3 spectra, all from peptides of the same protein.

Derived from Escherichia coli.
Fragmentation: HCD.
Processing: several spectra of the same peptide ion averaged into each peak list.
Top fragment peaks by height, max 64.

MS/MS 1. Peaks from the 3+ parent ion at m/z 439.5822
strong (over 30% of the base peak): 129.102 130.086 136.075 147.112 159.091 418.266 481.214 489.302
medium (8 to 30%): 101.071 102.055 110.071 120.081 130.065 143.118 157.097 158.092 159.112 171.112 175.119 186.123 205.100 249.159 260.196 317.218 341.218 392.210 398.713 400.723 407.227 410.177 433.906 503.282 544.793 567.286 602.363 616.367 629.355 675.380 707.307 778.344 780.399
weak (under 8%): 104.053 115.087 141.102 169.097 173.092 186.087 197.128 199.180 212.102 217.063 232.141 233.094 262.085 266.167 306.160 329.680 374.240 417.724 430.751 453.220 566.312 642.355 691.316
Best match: GKKAEQWATGLK, probability 99%
Fragment annotation: imm(Q) at 101.071, imm(E) at 102.055, y(1)-H2O at 129.102, y(1)-NH3 at 130.086, y(1) at 147.112, imm(W) at 159.091, y(3)^2+ at 159.112, b(2)-NH3 at 169.097, b(2) at 186.123, y(2) at 260.196, y(3) at 317.218, y(6)-NH3^2+ at 329.680, y(4) at 418.266, p-NH3^3+ at 433.906, y(5) at 489.302, y(10)^2+ at 566.312, b(6) at 642.355, y(6) at 675.380

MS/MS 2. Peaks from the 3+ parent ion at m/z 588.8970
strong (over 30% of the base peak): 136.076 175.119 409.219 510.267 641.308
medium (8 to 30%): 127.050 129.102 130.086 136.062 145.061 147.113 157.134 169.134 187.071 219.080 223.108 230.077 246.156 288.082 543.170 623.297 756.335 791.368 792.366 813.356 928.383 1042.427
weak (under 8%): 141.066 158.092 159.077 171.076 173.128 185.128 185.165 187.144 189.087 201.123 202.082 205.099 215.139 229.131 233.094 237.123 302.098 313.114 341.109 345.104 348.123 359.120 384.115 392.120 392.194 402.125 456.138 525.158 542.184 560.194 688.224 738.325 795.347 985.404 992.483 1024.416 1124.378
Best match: GN(+0.98)GENSYGGN(+0.98)GDMTYAR, probability 99%
Fragment annotation: imm(Y) at 136.076, a(2) at 145.061, y(1)-NH3 at 158.092, internal-GE-CO at 159.077, y(1) at 175.119, internal-GE at 187.071, a(3) at 202.082, internal-MT-CO at 205.099, y(2)-NH3 at 229.131, b(3) at 230.077, internal-MT at 233.094, y(2) at 246.156, internal-N(+0.98)GD at 288.082, internal-N(+0.98)GE at 302.098, b(4)-H2O at 341.109, internal-GN(+0.98)GD at 345.104, internal-DMT at 348.123, b(4) at 359.120, y(3)-NH3 at 392.194, y(3) at 409.219, b(5)-NH3 at 456.138, y(4) at 510.267, b(6)-H2O at 542.184, b(6)-NH3 at 543.170, b(6) at 560.194, y(5)-H2O at 623.297, y(5) at 641.308, y(6)-H2O at 738.325, y(6) at 756.335, y(7)-H2O at 795.347, y(7) at 813.356, y(8) at 928.383, y(9) at 985.404, y(10)-H2O at 1024.416, y(10) at 1042.427, b(12) at 1124.378

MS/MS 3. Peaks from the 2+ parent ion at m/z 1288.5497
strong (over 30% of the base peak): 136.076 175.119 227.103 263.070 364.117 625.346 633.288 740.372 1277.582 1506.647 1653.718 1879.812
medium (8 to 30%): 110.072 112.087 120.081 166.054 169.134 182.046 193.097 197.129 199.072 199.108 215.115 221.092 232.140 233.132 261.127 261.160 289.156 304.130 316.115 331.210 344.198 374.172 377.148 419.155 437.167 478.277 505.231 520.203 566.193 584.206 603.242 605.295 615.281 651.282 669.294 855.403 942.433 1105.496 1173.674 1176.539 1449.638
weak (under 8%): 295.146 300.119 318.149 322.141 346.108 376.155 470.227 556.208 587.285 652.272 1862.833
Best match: GYTDM(+15.99)LPEFGGDTAYSDDFFVGR, probability 99%
Fragment annotation: imm(R-NH3) at 112.087, imm(F) at 120.081, imm(Y) at 136.076, y(1) at 175.119, a(2) at 193.097, internal-PE-CO at 199.108, y(2)-NH3 at 215.115, b(2) at 221.092, internal-PE at 227.103, y(2) at 232.140, internal-M(+15.99)L-CO at 233.132, internal-M(+15.99)L at 261.127, internal-DM(+15.99) at 263.070, internal-FF at 295.146, b(3)-H2O at 304.130, b(3) at 322.141, y(3) at 331.210, internal-TDM(+15.99)-H2O at 346.108, internal-TDM(+15.99) at 364.117, internal-PEF at 374.172, internal-DM(+15.99)L at 376.155, internal-FGGD at 377.148, b(4)-H2O at 419.155, b(4) at 437.167, y(4) at 478.277, b(5)-CH4SO at 520.203, a(5) at 556.208, b(5)-H2O at 566.193, b(5) at 584.206, internal-PEFGGD at 603.242, y(5) at 625.346, b(6)-CH4SO at 633.288, y(6) at 740.372, y(7) at 855.403, y(8) at 942.433, y(9) at 1105.496, y(10) at 1176.539, y(11) at 1277.582, y(13) at 1449.638, y(14) at 1506.647, y(15) at 1653.718, y(17) at 1879.812

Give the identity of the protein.
Outer membrane porin F (ompF, P02931).

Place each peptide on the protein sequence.
GNGENSYGGNGDMTYAR (48-64), GYTDMLPEFGGDTAYSDDFFVGR (132-154), GKKAEQWATGLK (230-241).

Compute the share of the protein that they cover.
Covered: 52 of 362 residues = 14%.